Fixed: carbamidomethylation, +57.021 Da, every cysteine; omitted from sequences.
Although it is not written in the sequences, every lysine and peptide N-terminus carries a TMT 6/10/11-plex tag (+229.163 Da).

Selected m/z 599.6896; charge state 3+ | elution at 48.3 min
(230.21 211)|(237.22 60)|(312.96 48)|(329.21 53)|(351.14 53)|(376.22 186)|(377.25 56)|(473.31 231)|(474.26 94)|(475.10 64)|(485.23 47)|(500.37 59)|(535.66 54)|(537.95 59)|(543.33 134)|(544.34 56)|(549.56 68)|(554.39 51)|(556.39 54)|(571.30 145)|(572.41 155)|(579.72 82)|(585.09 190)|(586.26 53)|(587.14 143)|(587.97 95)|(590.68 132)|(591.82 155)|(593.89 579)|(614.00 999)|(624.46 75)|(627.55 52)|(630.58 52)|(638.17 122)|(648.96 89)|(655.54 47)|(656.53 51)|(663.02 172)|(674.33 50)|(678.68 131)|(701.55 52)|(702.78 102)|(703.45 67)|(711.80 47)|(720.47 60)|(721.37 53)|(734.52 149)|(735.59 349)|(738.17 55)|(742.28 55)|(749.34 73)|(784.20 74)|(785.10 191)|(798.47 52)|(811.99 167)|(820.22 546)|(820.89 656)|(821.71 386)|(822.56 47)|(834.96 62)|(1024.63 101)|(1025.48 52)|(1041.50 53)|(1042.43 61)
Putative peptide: unidentified
Observed mass: 1796.047 Da

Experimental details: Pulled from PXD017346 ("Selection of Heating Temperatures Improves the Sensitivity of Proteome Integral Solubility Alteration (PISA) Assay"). The sample derives from Homo sapiens. Conditions of this sample: material: cell line lysate. The digesting enzyme was trypsin. Mass spectrometer Orbitrap Fusion, fragmentation CID. Fragments were measured at unit resolution, so match them within 0.5 m/z.